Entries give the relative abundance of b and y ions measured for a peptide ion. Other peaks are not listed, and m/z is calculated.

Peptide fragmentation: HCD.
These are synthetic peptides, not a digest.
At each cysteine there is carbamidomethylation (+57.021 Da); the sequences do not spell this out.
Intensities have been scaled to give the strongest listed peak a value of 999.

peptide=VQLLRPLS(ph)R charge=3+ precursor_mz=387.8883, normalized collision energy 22
175.119; 60 = y1 / 228.134; 999 = b2 / 341.218; 90 = b3 / 354.681; 40 = y5(2+) / 411.223; 110 = y6(2+) /
467.765; 450 = y7(2+) / 531.795; 210 = y8(2+) / 552.254; 50 = y4

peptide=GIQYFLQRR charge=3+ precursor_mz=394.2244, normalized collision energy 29
171.113; 90 = b2 / 175.119; 170 = y1 / 230.143; 30 = y3(2+) / 286.685; 80 = y4(2+) / 299.171; 30 = b3 /
360.219; 150 = y5(2+) / 441.751; 420 = y6(2+) / 459.279; 20 = y3 / 505.780; 999 = y7(2+) / 572.363; 30 = y4 /
719.431; 40 = y5

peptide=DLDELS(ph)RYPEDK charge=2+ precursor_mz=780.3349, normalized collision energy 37
147.113; 719 = y1 / 229.118; 420 = b2 / 262.140; 999 = y2 / 344.145; 260 = b3 / 391.182; 80 = y3 /
473.188; 100 = b4 / 488.235; 350 = y4 / 1087.482; 140 = y8

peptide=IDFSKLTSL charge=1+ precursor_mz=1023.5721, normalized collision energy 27
229.118; 80 = b2 / 376.187; 150 = b3 / 463.219; 250 = b4 / 561.361; 190 = y5 / 591.314; 480 = b5 /
648.393; 120 = y6 / 704.398; 999 = b6 / 795.461; 200 = y7 / 805.445; 609 = b7 / 892.477; 290 = b8 /
910.488; 90 = y8

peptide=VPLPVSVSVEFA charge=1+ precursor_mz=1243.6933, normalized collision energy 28
197.128; 230 = b2 / 310.213; 180 = b3 / 366.166; 30 = y3 / 407.265; 829 = b4 / 506.334; 599 = b5 /
593.366; 549 = b6 / 651.335; 30 = y6 / 692.434; 709 = b7 / 738.367; 70 = y7 / 779.466; 529 = b8 /
878.535; 470 = b9 / 934.488; 689 = y9 / 1007.577; 999 = b10 / 1047.572; 70 = y10 / 1144.625; 110 = y11 /
1154.646; 400 = b11

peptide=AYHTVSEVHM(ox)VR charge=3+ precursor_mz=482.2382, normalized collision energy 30
175.119; 170 = y1 / 211.115; 43 = y3(2+) / 235.108; 128 = b2 / 274.187; 213 = y2 / 279.644; 893 = y4(2+) /
329.179; 850 = y5(2+) / 372.167; 617 = b3 / 421.223; 617 = y3 / 437.216; 765 = y7(2+) / 473.214; 170 = b4 /
486.750; 276 = y8(2+) / 512.746; 106 = b9(2+) / 537.274; 935 = y9(2+) / 558.282; 999 = y4 / 572.283; 106 = b5 /
586.264; 43 = b10(2+) / 605.803; 702 = y10(2+) / 657.350; 191 = y5 / 659.315; 106 = b6 / 786.393; 64 = y6 /
788.357; 255 = b7 / 873.425; 595 = y7 / 887.426; 170 = b8 / 972.493; 191 = y8 / 1073.541; 128 = y9

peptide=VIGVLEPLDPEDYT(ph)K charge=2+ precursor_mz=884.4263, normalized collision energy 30
147.113; 60 = y1 / 213.160; 320 = b2 / 270.181; 749 = b3 / 369.250; 380 = b4 / 482.334; 130 = b5 /
579.242; 100 = y9(2+) / 606.217; 40 = y4 / 611.376; 160 = b6 / 832.312; 639 = y6 / 947.339; 100 = y7 /
1157.476; 999 = y9 / 1286.519; 140 = y10 / 1399.603; 300 = y11 / 1555.693; 110 = y13

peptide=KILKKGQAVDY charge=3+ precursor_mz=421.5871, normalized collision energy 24
182.081; 360 = y1 / 242.186; 10 = b2 / 297.108; 130 = y2 / 434.292; 30 = b8(2+) / 483.827; 210 = b9(2+) /
541.340; 999 = b10(2+) / 567.830; 20 = y10(2+)